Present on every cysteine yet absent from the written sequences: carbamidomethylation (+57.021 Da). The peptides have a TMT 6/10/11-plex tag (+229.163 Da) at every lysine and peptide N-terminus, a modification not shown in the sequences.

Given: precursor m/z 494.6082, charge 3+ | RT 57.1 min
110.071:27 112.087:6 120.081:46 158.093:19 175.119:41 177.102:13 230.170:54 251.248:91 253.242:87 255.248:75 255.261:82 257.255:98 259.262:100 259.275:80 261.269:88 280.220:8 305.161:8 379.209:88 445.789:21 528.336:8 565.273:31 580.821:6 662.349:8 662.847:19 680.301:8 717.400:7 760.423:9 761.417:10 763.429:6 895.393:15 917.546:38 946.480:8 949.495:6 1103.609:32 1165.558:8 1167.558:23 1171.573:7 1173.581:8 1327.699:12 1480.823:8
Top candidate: KTNDADGFR (high, 99%)
Mass error: -0.8 ppm | Protein: DUF229 domain containing protein (MGAL_10B011742, A0A8B6GZP1) | Observed mass: 1480.803 Da
Annotation:
112.087,Imm-R-NH3
120.081,Imm-F
158.093,y1-NH3
175.119,y1
230.170,whole tag
305.161,y2-NH3
379.209,y3
565.273,y5
580.821,b7^2
680.301,y6
895.393,y8
917.546,b4
1103.609,b6

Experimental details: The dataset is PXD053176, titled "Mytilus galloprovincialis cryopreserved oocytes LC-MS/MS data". The sample comes from Mytilus galloprovincialis. Conditions of this sample: material: oocytes; multiplexed conditions: seawater control, DMSO 1.5 M, ethylene glycol 1.5 M, each cryoprotectant with flash freezing or monitored slow freezing; fraction: 4. Proteolytic enzyme: trypsin. These spectra were measured on LTQ Orbitrap Elite.